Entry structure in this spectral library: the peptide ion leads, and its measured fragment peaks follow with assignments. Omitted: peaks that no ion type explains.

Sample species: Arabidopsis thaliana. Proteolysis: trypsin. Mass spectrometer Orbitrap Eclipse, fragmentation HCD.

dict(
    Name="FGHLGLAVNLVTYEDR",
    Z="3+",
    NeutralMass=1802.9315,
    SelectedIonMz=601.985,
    masses=[110.07, 120.08, 136.08, 143.12, 171.11, 175.12, 200.14, 228.13, 242.15, 290.15, 342.15, 419.19, 455.25, 512.26, 582.25, 625.34, 668.38, 683.30, 696.38, 782.37, 795.45, 909.50, 1009.48, 1022.58],
    heights=[4, 6, 4, 12, 7, 19, 7, 4, 7, 10, 9, 11, 11, 5, 20, 8, 6, 100, 35, 34, 17, 31, 6, 6],
    ion=["H immonium", "F immonium", "Y immonium", "LG-CO internal", "LG internal", "y1", "NL-CO internal", "NL internal", "GLA internal", "y2", "b3", "y3", "b4", "b5", "y4", "b6", "a7", "y5", "b7", "y6", "b8", "b9", "y8", "b10"]
)
Confidence: secure